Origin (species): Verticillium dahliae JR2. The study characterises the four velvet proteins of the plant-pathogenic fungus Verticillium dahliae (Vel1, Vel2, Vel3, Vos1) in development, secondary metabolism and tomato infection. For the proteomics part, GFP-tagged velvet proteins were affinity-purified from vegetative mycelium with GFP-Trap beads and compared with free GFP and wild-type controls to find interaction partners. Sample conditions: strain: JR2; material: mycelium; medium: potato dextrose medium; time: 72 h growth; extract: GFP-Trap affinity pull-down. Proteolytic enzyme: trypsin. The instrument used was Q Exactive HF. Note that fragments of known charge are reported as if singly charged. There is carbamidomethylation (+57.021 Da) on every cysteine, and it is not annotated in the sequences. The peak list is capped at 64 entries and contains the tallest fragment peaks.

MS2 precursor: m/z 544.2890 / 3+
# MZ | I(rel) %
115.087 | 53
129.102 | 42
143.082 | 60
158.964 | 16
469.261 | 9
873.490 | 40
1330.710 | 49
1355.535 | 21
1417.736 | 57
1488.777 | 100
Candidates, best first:
- AAASGAETVKQEANKR, 0.90
Modified residues: none | Elemental formula: C66H115N23O25 | Theoretical neutral mass: 1629.8434 Da | Mass error: +1.1 ppm | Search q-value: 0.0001
Peaks accounted for: 115.087 (a2+) | 143.082 (b2+) | 873.490 (y7+) | 1330.710 (y12+) | 1417.736 (y13+) | 1488.777 (y14+)